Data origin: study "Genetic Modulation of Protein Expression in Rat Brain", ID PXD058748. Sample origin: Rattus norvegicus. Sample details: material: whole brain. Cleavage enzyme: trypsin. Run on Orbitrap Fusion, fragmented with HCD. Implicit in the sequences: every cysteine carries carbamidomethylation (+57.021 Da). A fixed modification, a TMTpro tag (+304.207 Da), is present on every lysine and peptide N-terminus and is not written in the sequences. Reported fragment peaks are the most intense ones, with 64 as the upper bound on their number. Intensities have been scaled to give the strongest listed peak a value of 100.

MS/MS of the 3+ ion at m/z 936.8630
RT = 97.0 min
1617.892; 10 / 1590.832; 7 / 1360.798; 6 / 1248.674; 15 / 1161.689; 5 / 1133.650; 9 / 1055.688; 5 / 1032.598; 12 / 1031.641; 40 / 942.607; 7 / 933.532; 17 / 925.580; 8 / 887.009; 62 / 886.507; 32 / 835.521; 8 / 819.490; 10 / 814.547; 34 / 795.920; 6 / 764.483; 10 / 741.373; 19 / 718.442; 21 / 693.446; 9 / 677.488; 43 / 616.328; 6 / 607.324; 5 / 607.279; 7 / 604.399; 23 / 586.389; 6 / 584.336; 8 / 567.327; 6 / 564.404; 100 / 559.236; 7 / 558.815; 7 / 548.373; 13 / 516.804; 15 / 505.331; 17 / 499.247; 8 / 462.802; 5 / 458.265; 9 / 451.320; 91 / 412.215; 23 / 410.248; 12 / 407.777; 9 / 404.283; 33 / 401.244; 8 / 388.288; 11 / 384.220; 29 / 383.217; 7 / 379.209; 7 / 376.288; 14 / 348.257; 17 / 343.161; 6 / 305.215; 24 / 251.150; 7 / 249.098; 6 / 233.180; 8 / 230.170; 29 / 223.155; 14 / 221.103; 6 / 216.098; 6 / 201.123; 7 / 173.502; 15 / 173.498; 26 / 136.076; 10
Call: VTVNTNVTDLNDYLQHILK (confident, 99%)
Mods: only the fixed ones | Chemical formula: C113[13C]14H208N28[15N]4O38 | Calculated mass: 2807.5678 Da | Precursor mass error: -0.2 ppm | Cleavages seen: 16 of 18 | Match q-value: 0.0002 | Protein: Coatomer subunit beta (Copb1, P23514) | Protein positions: 853-871 | Measured neutral mass: 2807.567 Da | Order taken from the database: L10-D12
Matched peaks: {"136.076": "imm(Y)", "201.123": "TV internal", "216.098": "NT internal", "223.155": "HI-CO internal", "251.150": "HI internal", "305.215": "tag ion", "343.161": "DLN internal", "376.288": "a1", "379.209": "LQH internal", "404.283": "b1", "407.777": "y4^2", "451.320": "y1", "505.331": "b2", "564.404": "y2", "586.389": "b3-H2O", "604.399": "b3", "677.488": "y3", "718.442": "b4", "814.547": "y4", "819.490": "b5", "925.580": "y5-NH3", "933.532": "b6", "942.607": "y5", "1032.598": "b7", "1055.688": "y6", "1133.650": "b8", "1248.674": "b9", "1590.832": "b12"}